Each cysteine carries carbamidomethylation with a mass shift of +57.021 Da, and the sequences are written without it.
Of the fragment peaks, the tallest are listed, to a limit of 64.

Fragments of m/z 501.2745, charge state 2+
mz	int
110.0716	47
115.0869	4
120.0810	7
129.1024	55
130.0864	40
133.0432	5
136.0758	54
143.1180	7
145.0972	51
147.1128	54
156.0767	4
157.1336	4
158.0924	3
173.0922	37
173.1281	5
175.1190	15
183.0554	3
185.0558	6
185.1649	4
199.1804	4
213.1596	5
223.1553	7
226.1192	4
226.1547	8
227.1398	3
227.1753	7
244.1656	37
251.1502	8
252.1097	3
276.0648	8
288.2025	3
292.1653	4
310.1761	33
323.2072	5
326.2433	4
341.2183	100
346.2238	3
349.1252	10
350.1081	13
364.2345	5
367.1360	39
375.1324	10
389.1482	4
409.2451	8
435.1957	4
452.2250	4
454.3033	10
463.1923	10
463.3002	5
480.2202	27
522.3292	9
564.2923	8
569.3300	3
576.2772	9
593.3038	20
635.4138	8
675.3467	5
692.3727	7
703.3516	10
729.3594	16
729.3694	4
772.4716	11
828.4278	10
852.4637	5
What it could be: {"DNHIIVYK": "confident, 99%"}
Mods: none; Formula: C46H72N12O13; Mass error: +0.3 ppm; Share of listed intensity explained: 56%; Bond coverage: 6 of 7; Order taken from the database: D1-N2
Annotated peaks: y1 147.11, y2 310.18, y3 409.25, y4 522.33, y5 635.41, y6 772.47, b3 367.14, b4 480.22, b5 593.30, b6 692.37, y1-H2O 129.10, y1-NH3 130.09, y2-H2O 292.17, b3-H2O 349.13, b3-NH3 350.11, b4-NH3 463.19, b5-NH3 576.28, b6-NH3 675.35, a4 452.23, internal IV-CO 185.16, internal II-CO 199.18, internal IV 213.16, internal HI-CO 223.16, internal II 227.18, internal HI 251.15, internal NH 252.11, internal IIV 326.24, internal HII 364.23, internal HIIV 463.30, Imm-H 110.07, Imm-Y 136.08

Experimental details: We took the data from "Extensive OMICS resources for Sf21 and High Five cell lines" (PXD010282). Organisms in this study: Spodoptera frugiperda and Trichoplusia ni. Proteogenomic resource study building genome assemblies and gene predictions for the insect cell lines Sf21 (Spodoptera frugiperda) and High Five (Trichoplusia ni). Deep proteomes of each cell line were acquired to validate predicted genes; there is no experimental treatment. Sample details: strain: Sf21; material: cells; extract: tryptic peptides, high pH reversed-phase prefractionated; method: MaxQuant Andromeda peak list, HCD FTMS. Peptides were generated by digestion with trypsin. Note that fragments of known charge are reported as if singly charged.